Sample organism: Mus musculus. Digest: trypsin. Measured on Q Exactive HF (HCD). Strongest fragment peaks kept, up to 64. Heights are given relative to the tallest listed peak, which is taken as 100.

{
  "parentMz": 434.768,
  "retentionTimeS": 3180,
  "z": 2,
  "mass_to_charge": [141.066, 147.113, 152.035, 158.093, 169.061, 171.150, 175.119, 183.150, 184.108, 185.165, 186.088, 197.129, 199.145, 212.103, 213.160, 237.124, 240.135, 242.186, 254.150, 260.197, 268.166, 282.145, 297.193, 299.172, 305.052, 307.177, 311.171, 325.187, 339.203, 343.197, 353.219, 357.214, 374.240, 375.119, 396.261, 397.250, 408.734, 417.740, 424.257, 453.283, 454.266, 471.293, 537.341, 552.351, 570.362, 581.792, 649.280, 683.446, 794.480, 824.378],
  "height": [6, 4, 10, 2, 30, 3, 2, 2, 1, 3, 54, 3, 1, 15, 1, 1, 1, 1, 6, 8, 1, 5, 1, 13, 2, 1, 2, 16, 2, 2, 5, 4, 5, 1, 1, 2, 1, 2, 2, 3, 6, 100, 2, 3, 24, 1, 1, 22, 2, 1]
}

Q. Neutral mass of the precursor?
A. With 1.00728 as the proton mass, (m/z − 1.00728) × 2 = 867.521 Da.

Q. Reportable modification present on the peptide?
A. No, none to report.

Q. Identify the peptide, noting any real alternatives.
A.
1. GQLVPNLK (99%)

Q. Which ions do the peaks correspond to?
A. y1 at 147.11; a2 at 158.09; b2-NH3 at 169.06; PN-CO internal at 184.11; LV-CO internal at 185.17; b2 at 186.09; VP internal at 197.13; PN internal at 212.10; LV internal at 213.16; y2-H2O at 242.19; y2 at 260.20; b3-NH3 at 282.15; b3 at 299.17; VPN internal at 311.17; PNL internal at 325.19; y3-NH3 at 357.21; y3 at 374.24; LVPN internal at 424.26; y4-H2O at 453.28; y4-NH3 at 454.27; y4 at 471.29; y5 at 570.36; y6 at 683.45; y7-NH3 at 794.48